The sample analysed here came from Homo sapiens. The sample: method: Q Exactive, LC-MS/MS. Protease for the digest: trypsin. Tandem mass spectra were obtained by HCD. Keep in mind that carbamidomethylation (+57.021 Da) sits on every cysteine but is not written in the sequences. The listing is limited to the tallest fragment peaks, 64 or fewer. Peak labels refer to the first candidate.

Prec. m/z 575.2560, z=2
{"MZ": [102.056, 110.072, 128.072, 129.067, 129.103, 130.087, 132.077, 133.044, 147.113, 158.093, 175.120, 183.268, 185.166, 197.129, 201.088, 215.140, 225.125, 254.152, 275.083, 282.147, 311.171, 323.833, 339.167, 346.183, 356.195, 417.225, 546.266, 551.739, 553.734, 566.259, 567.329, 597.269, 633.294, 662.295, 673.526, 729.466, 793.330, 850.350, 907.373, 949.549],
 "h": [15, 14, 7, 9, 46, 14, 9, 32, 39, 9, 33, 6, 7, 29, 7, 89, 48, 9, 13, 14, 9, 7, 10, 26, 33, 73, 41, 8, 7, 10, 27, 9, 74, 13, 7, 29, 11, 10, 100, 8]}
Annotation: 907.37 (y9) | 215.14 (a2) | 633.29 (y6) | 417.23 (y4) | 225.13 (b2-H2O) | 546.27 (y5) | 175.12 (y1) | 133.04 (imm(C(cam))) | 346.18 (y3) | 102.06 (a1) | 282.15 (b3-H2O) | 275.08 (internal-GGC) | 793.33 (y7) | 850.35 (y8) | 339.17 (b4-H2O) | 158.09 (y1-NH3) | 129.07 (internal-AG) | 201.09 (internal-Q[+0.9840]A)
Best match: ELGGCSQ[+0.9840]AGNR (prob. 99%)
Mods: deamidation on Q7 | Precursor error: +8.2 ppm | Matched intensity: 64% | Residues the ladder does not order: E1-L2, G9-N10